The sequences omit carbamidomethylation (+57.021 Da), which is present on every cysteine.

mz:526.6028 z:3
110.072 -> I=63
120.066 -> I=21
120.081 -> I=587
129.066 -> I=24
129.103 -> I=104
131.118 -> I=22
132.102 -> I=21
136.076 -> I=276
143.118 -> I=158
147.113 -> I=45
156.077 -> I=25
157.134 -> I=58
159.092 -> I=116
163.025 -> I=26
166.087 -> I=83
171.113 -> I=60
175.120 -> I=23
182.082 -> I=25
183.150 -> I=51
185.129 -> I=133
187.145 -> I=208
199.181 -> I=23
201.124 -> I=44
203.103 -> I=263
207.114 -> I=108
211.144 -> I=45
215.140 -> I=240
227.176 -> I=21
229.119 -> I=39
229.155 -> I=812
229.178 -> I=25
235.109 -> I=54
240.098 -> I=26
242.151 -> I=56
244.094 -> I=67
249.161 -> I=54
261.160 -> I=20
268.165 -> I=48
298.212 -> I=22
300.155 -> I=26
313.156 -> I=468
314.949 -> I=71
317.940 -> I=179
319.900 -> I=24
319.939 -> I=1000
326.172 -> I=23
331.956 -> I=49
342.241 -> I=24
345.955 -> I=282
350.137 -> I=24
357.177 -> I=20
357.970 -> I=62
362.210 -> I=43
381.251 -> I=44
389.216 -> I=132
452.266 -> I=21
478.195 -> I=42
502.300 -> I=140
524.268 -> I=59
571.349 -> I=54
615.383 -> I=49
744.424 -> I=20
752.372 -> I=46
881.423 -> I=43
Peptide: SFDQVEQEILGGQK (prob. 99%)
Modifications: none
Elemental formula: C68H108N18O25
Theoretical neutral mass: 1576.7733 Da
Matched intensity: 19%
Bond coverage: 8 of 13
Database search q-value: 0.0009
Source protein: Glycerol-3-phosphate dehydrogenase [NAD(+)] (NEMVEDRAFT_v1g211642, A7SFV6)
Protein's organism: Nematostella vectensis
Precursor neutral mass: 1576.787 Da
Residues whose order the peaks leave open: S1-F2, V5-Q7, G11-Q13
Interpreted peaks: 147.113 is y1 +K, 389.216 is y4 +GGQ, 502.300 is y5 +L, 615.383 is y6 +I, 744.424 is y7 +E, 235.109 is b2 +SF, 350.137 is b3 +D, 478.195 is b4 +Q, 129.103 is y1-H2O, 207.114 is a2, 120.081 is imm F

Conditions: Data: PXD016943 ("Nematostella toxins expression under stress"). Organism: Nematostella vectensis. Recorded for this sample: material: whole polyps (3 females pooled); strain: North Carolina population; treatment: control (20 °C, normal conditions). The proteins underwent trypsin digestion. These are HCD spectra acquired on Q Exactive.